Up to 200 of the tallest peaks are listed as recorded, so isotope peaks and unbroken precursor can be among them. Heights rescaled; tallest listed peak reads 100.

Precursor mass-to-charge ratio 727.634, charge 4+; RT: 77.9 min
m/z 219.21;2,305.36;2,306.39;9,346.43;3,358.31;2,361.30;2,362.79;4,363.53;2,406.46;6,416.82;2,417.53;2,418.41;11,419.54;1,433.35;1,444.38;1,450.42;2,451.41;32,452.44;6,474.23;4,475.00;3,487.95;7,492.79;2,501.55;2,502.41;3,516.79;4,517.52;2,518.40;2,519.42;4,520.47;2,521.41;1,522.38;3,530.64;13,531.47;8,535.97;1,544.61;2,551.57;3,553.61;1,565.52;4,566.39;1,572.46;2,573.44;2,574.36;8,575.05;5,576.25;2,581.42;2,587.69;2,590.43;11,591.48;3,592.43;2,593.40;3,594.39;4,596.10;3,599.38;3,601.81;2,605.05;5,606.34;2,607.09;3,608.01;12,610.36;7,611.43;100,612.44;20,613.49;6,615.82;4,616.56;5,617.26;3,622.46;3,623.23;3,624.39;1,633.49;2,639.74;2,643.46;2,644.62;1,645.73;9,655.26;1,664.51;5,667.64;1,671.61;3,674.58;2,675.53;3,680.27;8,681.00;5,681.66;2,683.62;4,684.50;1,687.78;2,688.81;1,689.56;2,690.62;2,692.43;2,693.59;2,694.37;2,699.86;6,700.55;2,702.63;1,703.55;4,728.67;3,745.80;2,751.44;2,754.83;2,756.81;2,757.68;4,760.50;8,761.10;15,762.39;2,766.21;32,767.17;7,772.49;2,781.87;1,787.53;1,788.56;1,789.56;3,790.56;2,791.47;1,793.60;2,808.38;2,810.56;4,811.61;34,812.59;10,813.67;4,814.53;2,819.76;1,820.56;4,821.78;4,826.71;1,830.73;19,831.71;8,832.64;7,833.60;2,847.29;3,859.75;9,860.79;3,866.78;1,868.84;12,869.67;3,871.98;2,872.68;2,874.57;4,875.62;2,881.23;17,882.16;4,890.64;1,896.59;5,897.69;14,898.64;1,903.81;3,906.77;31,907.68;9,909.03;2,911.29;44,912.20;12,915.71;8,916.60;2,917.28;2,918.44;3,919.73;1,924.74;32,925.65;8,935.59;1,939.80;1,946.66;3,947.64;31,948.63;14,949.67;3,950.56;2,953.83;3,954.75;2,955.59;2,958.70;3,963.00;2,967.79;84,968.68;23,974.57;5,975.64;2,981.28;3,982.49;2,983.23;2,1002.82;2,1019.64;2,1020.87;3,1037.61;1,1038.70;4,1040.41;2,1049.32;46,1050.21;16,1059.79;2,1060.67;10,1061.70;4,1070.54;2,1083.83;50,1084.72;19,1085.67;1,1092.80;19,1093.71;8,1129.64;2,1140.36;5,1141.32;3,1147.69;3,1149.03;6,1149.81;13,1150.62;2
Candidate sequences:
1. [iTRAQ8plex]-ITALEDISTEDGDRLYSLC[Carbamidomethyl]K[iTRAQ8plex] - 99%
Cleavages seen: 15 of 19 | Neutral mass: 2906.507 Da | Order not fixed by the main ion series: E5-D6, D11-R14
Explained peaks:
611.43  y2
967.79  b15²⁺
1083.83  b17-H2O²⁺
1049.32  b16²⁺
911.29  b14²⁺
811.61  y4
924.74  y13²⁺
451.41  y1
766.21  y10²⁺
947.64  b6
612.44  y2 isotope
1092.80  b17²⁺
830.73  y11²⁺
881.23  y12²⁺
948.63  b6 isotope
418.41  b1
590.43  b3
812.59  y4 isotope
1060.67  b7
306.39  y2²⁺
452.44  y1 isotope
974.57  y5
1061.70  b7 isotope
519.42  b2
703.55  b4
591.48  b3 isotope
1147.69  b8
975.64  y5 isotope
419.54  b1 isotope

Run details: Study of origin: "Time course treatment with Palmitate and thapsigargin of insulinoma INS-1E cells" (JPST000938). The sample under study is from Rattus rattus. Sample details: material: INS-1E insulinoma cells; strain: INS-1E. Digestion: trypsin. The spectra come from LTQ Orbitrap Velos, and fragmentation was by CID. Fragment tolerance: 0.5 m/z.